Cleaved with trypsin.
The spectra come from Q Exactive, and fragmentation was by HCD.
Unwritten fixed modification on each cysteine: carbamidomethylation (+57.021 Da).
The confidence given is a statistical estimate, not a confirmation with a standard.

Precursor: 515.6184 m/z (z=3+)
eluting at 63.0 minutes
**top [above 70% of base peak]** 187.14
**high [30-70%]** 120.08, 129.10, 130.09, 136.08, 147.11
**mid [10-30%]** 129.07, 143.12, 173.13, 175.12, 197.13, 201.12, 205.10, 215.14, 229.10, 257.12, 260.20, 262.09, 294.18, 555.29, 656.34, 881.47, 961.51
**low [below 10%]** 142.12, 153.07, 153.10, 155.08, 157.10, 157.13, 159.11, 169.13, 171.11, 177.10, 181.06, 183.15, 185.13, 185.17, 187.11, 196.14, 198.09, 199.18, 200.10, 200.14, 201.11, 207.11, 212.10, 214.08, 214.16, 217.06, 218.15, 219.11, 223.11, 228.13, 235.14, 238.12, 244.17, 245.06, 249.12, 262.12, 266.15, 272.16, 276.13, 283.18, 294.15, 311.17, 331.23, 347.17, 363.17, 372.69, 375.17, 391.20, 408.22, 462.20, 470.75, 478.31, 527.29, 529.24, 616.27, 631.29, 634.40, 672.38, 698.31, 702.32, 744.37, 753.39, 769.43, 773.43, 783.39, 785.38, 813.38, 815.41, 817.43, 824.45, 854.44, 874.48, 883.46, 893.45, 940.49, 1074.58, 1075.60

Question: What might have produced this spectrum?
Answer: TLGAQISTTGHFAIK (prob. 0.99)

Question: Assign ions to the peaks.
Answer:
147.11 y1+
260.20 y2+
331.23 y3+
478.31 y4+
672.38 y6+
773.43 y7+
874.48 y8+
961.51 y9+
1074.58 y10+
215.14 b2+
272.16 b3+
129.10 y1-H2O+
130.09 y1-NH3+
197.13 b2-H2O+
187.14 a2+
244.17 a3+
257.12 GAQ internal
120.08 imm. F

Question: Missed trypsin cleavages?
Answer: None.

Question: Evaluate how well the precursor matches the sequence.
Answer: With a calculated m/z of 515.6192, the error comes to -1.6 ppm.